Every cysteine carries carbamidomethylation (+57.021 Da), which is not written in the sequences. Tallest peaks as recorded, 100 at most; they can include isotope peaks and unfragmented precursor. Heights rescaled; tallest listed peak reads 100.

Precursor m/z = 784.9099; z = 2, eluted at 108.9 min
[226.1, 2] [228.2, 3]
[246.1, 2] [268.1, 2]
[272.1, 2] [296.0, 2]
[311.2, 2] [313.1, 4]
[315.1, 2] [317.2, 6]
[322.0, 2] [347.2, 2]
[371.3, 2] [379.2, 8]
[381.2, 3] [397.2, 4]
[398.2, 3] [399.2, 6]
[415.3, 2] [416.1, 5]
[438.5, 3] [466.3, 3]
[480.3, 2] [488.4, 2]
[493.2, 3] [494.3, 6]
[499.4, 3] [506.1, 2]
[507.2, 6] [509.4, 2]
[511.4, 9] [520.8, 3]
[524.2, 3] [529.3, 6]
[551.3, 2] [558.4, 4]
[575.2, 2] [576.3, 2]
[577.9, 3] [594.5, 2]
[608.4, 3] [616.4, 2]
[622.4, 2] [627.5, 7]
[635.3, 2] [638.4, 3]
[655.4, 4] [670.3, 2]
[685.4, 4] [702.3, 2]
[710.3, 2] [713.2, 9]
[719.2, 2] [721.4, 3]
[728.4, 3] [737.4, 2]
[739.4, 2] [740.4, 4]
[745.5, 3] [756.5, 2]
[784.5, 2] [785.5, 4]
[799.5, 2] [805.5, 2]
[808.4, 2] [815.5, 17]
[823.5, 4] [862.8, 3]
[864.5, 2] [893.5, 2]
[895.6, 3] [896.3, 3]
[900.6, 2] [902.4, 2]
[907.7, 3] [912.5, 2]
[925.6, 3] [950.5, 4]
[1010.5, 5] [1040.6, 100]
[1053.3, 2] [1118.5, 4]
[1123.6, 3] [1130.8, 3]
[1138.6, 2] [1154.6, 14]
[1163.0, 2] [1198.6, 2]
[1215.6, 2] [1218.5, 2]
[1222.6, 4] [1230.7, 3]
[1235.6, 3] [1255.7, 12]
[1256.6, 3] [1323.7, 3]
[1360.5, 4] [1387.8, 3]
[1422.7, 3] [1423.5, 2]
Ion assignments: {"1040.6": "y9", "815.5": "y7", "1154.6": "y10", "1255.7": "y11", "511.4": "b5-H2O", "627.5": "y5", "317.2": "y3", "529.3": "b5", "397.2": "b4-H2O", "823.5": "b8-H2O", "1235.6": "b11-NH3", "728.4": "y6", "1256.6": "y11 13C", "520.8": "y9++", "1323.7": "b12", "608.4": "b6-H2O", "228.2": "y2-H2O", "737.4": "b7-NH3", "480.3": "y4"}
Call: Q[Deamidated]AITNPQSTFYAVK
Assignment confidence: 0.80
Next best: something else (confidence 0.20)

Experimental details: The sample derives from Leishmania donovani. Recorded for this sample: strain: HU3; material: promastigote cells; time: mid-logarithmic growth phase; medium: RPMI with 10% fetal bovine serum and hemin. The protease used was trypsin. Which instrument? LTQ Orbitrap Velos. Fragment m/z values are accurate only to about 0.5.